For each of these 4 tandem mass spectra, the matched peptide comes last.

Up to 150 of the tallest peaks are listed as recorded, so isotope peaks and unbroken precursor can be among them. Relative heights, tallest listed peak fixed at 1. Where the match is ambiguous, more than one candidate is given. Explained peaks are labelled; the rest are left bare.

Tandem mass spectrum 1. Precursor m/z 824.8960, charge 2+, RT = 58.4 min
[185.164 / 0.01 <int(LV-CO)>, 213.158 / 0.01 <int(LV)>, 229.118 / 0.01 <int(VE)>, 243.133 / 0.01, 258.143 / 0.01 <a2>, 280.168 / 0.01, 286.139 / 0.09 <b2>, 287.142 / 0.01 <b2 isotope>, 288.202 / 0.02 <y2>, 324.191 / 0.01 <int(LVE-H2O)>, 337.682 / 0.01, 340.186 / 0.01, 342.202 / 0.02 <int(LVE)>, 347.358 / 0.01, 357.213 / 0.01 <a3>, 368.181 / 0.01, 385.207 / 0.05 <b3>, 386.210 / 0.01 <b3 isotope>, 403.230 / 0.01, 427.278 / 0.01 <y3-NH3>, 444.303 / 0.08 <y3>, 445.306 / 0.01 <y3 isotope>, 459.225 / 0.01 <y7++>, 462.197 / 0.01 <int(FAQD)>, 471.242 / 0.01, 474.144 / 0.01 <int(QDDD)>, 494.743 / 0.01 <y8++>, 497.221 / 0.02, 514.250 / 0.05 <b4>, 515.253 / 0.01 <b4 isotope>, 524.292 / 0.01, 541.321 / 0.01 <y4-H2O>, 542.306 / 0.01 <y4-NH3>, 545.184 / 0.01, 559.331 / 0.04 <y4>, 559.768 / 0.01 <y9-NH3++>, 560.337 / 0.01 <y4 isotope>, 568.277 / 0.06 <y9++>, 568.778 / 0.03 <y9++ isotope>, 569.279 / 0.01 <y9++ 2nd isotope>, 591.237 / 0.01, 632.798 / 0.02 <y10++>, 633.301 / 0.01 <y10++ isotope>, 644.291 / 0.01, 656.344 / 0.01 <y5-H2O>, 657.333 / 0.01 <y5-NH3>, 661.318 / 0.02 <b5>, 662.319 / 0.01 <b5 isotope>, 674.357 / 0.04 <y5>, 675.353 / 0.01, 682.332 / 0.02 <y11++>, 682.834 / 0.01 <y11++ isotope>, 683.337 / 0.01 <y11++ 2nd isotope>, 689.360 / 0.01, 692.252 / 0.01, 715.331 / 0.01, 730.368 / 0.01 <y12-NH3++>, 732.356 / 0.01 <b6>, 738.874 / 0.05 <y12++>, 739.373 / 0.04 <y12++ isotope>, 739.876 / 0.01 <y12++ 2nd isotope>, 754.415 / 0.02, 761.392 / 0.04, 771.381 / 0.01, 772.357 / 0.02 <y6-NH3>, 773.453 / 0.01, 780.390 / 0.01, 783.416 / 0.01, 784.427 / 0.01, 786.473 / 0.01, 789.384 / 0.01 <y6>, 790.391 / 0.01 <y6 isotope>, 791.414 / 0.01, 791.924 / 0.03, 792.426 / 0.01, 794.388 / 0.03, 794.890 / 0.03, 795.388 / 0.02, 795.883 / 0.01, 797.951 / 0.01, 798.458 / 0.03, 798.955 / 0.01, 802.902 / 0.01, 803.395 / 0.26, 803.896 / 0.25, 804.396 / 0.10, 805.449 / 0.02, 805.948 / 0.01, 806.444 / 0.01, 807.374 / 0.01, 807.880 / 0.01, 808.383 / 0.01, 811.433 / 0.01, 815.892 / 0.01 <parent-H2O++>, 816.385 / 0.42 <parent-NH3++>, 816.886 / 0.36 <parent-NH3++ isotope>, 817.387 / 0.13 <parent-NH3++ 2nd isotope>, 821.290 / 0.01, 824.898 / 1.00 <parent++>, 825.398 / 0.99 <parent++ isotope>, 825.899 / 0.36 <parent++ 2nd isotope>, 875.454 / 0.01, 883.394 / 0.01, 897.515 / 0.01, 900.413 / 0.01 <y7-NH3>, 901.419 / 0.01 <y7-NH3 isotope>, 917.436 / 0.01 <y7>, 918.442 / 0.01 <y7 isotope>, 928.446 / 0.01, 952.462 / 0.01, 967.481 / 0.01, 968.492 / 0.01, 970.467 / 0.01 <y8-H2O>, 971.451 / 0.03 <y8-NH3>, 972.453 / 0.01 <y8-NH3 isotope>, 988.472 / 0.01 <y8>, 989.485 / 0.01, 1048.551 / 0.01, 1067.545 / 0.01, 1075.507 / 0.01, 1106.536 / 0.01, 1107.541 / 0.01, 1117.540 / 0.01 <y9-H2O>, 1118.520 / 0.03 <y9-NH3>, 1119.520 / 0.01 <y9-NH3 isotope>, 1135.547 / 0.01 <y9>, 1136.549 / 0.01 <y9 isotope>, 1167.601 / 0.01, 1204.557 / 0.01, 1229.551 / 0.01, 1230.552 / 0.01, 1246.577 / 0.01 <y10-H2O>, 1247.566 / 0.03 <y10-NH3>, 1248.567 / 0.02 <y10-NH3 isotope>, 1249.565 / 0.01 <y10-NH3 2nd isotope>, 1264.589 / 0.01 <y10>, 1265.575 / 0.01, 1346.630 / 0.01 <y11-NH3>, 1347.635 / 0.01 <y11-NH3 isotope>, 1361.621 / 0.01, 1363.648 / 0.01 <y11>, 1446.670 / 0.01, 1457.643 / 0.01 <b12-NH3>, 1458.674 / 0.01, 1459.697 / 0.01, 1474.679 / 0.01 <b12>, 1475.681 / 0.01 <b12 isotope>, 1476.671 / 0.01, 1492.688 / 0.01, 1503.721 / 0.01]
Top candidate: (carb)-ELVEFAQDDDRLR 0.99
Chemical formula: C69H109N21O26
Bond coverage: 12 of 12
Protein: Clathrin interactor 1 (CLINT1, Q14677)

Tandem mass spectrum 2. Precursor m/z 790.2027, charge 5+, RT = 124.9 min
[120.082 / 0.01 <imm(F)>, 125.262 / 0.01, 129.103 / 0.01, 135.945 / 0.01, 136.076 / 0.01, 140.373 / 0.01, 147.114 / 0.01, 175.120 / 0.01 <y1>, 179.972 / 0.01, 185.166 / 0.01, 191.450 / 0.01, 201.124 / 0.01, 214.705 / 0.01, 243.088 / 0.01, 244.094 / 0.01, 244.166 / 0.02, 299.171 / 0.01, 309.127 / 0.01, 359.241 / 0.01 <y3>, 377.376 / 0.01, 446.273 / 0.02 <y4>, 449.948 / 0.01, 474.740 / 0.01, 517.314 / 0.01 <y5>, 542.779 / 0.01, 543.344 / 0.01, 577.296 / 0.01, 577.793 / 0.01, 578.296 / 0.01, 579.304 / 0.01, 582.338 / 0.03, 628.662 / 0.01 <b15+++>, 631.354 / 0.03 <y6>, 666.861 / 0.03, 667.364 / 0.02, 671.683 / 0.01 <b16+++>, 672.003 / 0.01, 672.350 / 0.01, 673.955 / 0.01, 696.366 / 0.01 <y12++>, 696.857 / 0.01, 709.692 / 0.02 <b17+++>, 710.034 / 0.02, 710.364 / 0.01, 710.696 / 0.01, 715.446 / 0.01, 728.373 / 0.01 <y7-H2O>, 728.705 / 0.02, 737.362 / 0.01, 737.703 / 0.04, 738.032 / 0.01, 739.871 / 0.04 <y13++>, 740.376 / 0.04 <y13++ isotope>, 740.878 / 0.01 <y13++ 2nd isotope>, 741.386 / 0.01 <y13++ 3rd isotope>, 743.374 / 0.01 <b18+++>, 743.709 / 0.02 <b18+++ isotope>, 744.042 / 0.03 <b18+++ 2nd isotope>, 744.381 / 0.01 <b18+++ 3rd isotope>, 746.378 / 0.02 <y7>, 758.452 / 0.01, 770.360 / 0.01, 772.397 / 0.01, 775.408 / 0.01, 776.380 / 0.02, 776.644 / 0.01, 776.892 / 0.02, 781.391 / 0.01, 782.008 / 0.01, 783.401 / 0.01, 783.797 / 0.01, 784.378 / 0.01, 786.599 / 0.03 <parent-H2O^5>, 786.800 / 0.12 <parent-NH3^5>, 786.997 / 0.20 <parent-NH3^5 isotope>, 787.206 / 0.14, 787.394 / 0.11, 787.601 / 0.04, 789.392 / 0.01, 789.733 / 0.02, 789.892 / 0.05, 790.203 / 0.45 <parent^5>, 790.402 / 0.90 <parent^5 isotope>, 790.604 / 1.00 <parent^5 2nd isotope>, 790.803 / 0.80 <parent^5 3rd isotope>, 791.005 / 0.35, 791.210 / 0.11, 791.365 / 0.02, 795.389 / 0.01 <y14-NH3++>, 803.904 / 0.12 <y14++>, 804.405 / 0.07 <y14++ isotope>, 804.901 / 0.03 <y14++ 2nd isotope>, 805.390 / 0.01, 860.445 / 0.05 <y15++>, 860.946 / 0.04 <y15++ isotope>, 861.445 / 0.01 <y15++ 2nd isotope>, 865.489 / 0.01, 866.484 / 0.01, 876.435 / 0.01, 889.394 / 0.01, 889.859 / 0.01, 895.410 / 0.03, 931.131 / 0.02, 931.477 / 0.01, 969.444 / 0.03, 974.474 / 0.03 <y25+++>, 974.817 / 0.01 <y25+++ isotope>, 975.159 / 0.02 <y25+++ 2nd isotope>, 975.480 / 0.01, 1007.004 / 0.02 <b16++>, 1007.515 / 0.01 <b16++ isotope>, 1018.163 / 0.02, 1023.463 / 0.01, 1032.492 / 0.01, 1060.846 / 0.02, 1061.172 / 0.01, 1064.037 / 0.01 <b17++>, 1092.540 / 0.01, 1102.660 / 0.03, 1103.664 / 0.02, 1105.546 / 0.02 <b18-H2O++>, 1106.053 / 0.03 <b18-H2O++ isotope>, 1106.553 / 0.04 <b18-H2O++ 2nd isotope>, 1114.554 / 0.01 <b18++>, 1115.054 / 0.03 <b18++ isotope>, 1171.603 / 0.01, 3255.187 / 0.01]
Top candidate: LREKLQEEMLQREEAENTLQSFRQDVDNASLAR 0.90
Chemical formula: C164H272N52O59S
Bond coverage: 14 of 32
Protein: Vimentin (VIM, P08670)

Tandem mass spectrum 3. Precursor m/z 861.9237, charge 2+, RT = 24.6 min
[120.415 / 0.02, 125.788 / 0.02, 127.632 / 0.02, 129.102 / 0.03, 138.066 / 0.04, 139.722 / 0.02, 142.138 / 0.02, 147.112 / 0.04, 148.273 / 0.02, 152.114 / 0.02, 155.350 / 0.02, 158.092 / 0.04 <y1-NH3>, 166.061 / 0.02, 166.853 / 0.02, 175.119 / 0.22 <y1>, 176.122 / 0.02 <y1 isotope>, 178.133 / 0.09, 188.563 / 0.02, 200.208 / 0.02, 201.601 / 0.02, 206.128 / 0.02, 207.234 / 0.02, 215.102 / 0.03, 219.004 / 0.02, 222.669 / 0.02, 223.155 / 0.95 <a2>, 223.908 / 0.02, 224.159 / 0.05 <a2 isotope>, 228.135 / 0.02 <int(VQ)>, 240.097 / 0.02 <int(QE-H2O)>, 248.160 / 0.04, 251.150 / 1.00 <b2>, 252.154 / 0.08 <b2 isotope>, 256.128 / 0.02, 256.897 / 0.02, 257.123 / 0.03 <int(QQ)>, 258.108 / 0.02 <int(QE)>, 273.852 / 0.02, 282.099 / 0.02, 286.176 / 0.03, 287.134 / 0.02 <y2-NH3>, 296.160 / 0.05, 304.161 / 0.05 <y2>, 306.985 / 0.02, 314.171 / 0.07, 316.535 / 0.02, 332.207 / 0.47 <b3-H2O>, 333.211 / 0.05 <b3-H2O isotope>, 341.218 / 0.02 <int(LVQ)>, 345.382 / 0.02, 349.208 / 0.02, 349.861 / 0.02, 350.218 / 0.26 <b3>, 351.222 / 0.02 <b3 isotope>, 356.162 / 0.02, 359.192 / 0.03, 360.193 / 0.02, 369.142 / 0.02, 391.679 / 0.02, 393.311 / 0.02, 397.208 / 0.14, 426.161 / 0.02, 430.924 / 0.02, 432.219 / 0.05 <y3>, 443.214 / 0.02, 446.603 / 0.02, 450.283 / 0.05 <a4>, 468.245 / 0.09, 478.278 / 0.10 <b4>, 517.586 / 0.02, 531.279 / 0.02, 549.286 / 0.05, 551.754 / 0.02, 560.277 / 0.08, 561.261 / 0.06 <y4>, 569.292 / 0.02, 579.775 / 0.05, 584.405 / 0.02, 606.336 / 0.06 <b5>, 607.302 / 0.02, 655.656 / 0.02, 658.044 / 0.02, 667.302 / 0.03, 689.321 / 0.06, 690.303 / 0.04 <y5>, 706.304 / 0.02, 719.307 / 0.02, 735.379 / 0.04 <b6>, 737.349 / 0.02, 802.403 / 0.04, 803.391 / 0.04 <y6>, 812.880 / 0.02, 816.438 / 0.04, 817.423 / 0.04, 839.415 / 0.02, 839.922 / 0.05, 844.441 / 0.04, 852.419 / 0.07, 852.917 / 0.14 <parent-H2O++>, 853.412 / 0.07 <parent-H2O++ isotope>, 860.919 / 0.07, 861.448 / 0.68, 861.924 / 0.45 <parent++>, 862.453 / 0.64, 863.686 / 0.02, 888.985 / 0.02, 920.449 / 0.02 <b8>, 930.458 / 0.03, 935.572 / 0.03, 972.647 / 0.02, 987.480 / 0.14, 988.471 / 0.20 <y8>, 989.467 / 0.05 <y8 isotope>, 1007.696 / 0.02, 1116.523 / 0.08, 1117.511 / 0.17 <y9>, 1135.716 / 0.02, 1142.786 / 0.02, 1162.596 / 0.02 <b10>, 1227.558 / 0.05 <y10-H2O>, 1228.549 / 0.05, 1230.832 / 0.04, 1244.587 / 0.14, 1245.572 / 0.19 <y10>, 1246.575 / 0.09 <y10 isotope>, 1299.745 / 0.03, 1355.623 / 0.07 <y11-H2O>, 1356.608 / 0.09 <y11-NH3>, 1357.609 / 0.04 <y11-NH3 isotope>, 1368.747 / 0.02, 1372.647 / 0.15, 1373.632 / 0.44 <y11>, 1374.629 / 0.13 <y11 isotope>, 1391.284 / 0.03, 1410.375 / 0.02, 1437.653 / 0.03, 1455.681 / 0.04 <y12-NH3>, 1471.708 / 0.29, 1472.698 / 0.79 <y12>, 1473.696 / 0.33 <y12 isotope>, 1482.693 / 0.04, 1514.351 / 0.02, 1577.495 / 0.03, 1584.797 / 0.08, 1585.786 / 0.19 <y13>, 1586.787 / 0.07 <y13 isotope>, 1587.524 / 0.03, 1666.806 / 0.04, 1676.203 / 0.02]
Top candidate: HLVQQEGQLEQ(deam)QER 0.85; HLVQQEGQLEQQER isolated at M+1 0.05
Chemical formula: C71H115N23O27
Bond coverage: 12 of 13
Protein: Involucrin (IVL, P07476)

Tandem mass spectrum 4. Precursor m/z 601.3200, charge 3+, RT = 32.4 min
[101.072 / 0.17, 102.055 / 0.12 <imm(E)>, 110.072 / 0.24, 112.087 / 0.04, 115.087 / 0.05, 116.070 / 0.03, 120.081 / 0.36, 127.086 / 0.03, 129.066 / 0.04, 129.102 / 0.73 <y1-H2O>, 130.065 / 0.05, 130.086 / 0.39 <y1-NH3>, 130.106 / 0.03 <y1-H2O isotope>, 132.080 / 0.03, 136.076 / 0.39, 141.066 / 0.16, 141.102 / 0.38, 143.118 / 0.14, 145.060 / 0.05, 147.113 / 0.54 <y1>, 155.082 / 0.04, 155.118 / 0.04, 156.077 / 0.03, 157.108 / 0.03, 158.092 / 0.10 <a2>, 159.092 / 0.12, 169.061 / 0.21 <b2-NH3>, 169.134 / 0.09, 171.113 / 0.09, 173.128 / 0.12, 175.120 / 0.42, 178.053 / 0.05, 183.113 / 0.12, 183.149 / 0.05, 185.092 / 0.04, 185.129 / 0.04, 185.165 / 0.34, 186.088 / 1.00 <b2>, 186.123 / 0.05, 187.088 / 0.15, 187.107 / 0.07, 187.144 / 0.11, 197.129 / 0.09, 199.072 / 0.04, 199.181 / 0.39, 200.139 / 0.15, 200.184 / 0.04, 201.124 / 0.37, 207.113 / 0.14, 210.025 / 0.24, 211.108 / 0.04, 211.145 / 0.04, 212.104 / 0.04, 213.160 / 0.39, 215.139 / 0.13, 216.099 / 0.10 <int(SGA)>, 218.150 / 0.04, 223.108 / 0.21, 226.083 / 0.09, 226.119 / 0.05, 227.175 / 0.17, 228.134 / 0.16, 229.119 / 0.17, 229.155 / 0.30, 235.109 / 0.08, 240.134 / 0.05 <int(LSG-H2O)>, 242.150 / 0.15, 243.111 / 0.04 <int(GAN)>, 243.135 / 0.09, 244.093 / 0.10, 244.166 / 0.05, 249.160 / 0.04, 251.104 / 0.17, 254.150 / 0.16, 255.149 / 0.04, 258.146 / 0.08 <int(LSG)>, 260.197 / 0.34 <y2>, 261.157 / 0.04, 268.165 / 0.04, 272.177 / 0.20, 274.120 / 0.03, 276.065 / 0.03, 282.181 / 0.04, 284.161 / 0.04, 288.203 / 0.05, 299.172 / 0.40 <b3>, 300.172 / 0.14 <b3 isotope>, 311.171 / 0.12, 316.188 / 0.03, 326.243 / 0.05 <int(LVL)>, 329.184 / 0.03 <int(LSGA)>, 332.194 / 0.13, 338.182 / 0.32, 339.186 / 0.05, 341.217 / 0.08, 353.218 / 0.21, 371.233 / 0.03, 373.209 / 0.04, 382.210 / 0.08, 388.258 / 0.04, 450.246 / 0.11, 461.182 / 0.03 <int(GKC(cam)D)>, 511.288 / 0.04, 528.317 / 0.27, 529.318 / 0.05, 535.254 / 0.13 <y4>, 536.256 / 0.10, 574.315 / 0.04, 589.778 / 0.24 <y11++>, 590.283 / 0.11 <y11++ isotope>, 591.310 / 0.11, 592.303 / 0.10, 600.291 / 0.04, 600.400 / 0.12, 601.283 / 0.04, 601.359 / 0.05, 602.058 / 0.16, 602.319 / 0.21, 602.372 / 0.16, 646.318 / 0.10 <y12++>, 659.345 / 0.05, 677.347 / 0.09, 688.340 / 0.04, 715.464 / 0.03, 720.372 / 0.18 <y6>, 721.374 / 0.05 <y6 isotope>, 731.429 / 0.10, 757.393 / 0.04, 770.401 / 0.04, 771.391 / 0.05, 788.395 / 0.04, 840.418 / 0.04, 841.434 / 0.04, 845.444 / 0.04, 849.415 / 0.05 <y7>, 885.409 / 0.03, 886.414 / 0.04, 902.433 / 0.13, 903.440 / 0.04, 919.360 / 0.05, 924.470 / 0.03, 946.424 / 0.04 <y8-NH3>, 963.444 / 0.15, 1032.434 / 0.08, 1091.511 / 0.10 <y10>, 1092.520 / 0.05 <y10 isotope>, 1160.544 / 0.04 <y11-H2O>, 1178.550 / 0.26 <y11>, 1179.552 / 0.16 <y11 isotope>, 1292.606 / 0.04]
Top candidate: ANLVLLSGANEGKC(cam)DLK 0.99
Chemical formula: C76H132N22O26S
Bond coverage: 10 of 16
Protein: Nardilysin (NRDC, O43847)

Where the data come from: Sample source (organism): Homo sapiens. The sample was digested using trypsin. The experiment used HCD for fragmentation.